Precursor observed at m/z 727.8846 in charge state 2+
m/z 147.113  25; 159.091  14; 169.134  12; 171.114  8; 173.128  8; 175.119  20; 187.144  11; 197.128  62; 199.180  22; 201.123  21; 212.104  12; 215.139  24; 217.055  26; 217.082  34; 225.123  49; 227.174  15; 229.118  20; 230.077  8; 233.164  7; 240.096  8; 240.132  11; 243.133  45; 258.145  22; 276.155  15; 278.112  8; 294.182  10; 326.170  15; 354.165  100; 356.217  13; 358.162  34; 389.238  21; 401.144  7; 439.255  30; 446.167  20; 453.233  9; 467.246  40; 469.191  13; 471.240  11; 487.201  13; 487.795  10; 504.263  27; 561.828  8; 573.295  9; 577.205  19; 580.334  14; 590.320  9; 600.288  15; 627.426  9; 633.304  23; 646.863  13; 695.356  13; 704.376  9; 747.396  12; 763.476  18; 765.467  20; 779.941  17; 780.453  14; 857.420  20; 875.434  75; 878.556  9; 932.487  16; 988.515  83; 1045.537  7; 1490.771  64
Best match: [-17.0265]-QIEILELEDLEK
Confidence in the match: confident
Modifications: cyclisation to pyroglutamate on the N-terminus
Formula: C65H107N13O24
Share of listed intensity explained: 61%
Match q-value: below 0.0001
From protein: Nuclear pore complex protein Nup160 (NUP160, Q12769)
Position in protein: 1174-1185
Measured neutral mass: 1453.755 Da
Stretches of unproven order: Q1-I2, E6-L7
Ion assignments:
354.165,b3
988.515,y8
875.434,y7
197.128,a2
225.123,b2
243.133,internal-IE
467.246,b4
358.162,internal-LED
439.255,a4
504.263,y4
147.113,y1
215.139,internal-IE-CO
633.304,y5
258.145,y2-H2O
199.180,internal-IL-CO
389.238,y3
201.123,internal-DL-CO
857.420,y7-H2O
229.118,internal-DL
276.155,y2
326.170,a3
227.174,internal-IL
580.334,b5
356.217,internal-IEI
487.201,internal-ELED
471.240,internal-LEDL

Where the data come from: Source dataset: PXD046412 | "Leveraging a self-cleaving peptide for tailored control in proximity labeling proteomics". The sample was prepared from Homo sapiens. Conditions of this sample: material: cells; extract: streptavidin pull-down of biotinylated proteins. The digestion used trypsin. The measurements were made on Q Exactive HF. Processing: isotope clusters collapsed and converted to charge 1; other peaks left as measured.